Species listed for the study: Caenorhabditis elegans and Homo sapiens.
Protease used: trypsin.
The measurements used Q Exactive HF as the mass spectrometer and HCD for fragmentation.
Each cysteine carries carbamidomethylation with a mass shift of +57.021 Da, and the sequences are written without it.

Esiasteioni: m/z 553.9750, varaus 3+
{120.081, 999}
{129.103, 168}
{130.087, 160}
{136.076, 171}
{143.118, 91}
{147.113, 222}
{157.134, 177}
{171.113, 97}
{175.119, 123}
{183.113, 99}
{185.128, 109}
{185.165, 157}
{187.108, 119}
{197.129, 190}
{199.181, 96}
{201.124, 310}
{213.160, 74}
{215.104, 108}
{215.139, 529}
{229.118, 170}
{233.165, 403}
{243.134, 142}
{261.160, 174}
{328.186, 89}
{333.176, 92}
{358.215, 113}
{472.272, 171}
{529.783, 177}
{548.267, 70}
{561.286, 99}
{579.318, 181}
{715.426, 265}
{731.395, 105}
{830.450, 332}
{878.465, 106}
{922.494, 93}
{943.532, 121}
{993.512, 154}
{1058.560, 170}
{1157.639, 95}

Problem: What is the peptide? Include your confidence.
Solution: ELFIVDIDGQNLRK [0.99]

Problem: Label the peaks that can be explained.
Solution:
120.081 → immonium F
129.103 → y(1)-18
130.087 → y(1)-17
147.113 → y(1)
185.165 → internal-IV-28
187.108 → internal-VD-28
201.124 → internal-DI-28
213.160 → internal-IV
215.104 → internal-VD
215.139 → a(2)
229.118 → internal-DI
233.165 → internal-LF-28
243.134 → b(2)
261.160 → internal-LF
328.186 → internal-IVD
358.215 → y(6)^2
472.272 → y(8)^2
529.783 → y(9)^2
579.318 → y(10)^2
715.426 → y(6)
943.532 → y(8)
1058.560 → y(9)
1157.639 → y(10)